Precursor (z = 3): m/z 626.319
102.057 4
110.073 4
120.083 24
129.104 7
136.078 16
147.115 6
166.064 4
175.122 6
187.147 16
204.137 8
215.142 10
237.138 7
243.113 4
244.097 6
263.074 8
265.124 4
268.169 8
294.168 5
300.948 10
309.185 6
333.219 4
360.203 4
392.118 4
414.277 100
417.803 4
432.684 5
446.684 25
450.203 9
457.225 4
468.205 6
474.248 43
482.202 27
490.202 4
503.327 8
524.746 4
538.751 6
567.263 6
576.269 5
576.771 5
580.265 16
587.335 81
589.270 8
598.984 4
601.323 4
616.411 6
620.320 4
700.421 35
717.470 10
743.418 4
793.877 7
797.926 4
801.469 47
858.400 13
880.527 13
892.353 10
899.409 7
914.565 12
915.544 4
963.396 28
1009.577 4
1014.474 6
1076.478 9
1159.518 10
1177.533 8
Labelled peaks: 102.057: Imm-E | 175.122: y1 | 187.147: internal-LT-CO | 215.142: internal-LT | 244.097: internal-NE | 263.074: b2 | 294.168: y5(2+) | 360.203: y3 | 392.118: b3 | 446.684: b7(2+) | 457.225: y4-NH3 | 474.248: y4 | 482.202: b8(2+) | 538.751: b9(2+) | 580.265: b10-H2O(2+) | 587.335: y5 | 589.270: b10(2+) | 620.320: precursor-H2O(3+) | 700.421: y6 | 743.418: y13(2+) | 801.469: y7 | 892.353: b7 | 963.396: b8 | 1076.478: b9 | 1159.518: b10-H2O | 1177.533: b10
Best candidate: M[Oxidation]DETRNEALTILNNAR
P(correct): 0.99
Chemical formula: C75H129N25O29S; Bond coverage: 10 of 15; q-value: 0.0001; Stretches of unproven order: M1-D2, T4-E7, N14-A15

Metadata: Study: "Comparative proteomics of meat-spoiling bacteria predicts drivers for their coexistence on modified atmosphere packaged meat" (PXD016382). Sample details: material: bacterial cells; medium: meat simulation medium; time: exponential growth phase. Peptides were generated by digestion with trypsin. Acquisition details: instrument Q Exactive HF-X, fragmentation HCD.